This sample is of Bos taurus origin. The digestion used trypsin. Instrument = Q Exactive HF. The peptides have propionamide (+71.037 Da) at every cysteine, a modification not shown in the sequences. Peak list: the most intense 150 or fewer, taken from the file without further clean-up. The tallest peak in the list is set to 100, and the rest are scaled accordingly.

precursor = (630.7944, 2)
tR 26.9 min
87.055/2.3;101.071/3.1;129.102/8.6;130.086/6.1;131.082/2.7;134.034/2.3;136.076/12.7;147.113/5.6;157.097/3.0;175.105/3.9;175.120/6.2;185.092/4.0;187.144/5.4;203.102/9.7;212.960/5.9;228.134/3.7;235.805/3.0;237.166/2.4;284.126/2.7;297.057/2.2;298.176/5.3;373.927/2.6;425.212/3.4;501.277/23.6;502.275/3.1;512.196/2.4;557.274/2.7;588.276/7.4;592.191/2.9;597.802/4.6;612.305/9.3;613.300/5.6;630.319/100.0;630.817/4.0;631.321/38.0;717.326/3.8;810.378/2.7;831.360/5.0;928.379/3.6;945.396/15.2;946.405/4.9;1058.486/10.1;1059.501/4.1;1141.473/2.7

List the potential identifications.
TTINNEYSYR (prob. 0.99)

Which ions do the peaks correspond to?
87.055,imm N
136.076,imm Y
175.105,a2
175.120,y1
185.092,b2-H2O
203.102,b2
228.134,internal IN
298.176,b3-H2O
425.212,y3
588.276,y4
831.360,y6
928.379,y7-NH3
945.396,y7
946.405,y7 isotope
1058.486,y8

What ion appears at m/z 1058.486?
The signal at m/z 1058.486 corresponds to y8, namely the last 8 residues (INNEYSYR), charge 1+.

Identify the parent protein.
Tyrosine-protein kinase receptor (IGF1R, A0A3Q1NB49), residues 209 to 218.

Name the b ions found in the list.
b2.

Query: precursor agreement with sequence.
The theoretical value, m/z 630.7964, yields a relative error of -3.2 ppm.